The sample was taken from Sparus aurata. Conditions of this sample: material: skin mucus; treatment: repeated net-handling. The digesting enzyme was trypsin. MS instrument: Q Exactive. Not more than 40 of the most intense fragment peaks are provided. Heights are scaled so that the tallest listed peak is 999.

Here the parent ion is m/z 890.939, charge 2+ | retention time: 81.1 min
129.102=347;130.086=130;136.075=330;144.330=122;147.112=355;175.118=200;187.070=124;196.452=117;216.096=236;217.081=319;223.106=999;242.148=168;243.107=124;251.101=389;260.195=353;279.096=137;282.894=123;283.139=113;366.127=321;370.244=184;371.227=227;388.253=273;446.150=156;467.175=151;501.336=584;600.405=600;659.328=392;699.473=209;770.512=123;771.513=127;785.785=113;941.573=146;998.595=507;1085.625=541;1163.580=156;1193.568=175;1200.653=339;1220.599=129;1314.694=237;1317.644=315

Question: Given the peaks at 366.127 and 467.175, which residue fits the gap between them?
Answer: For a gap of 101.048, the match is threonine (T), with residue mass 101.048.

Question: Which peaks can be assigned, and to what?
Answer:
y(1) +K 147.112
y(2) +L 260.195
y(3) +Q 388.253
y(4) +L 501.336
y(5) +V 600.405
y(6) +V 699.473
y(7) +A 770.512
y(9) +GN 941.573
y(10) +G 998.595
y(11) +S 1085.625
y(12) +D 1200.653
y(13) +N 1314.694
b(2) +SY 251.101
b(3) +D 366.127
b(4) +T 467.175
y(1)-H2O 129.102
y(1)-NH3 130.086
y(3)-H2O 370.244
y(3)-NH3 371.227
a(2) 223.106
internal-TN 216.096
internal-DT 217.081
internal-LQ 242.148
internal-GNA 243.107
internal-YD 279.096
internal-DTND 446.150
imm(Y) 136.075

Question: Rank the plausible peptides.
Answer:
  SYDTNDSGGNAVVLQLK	99%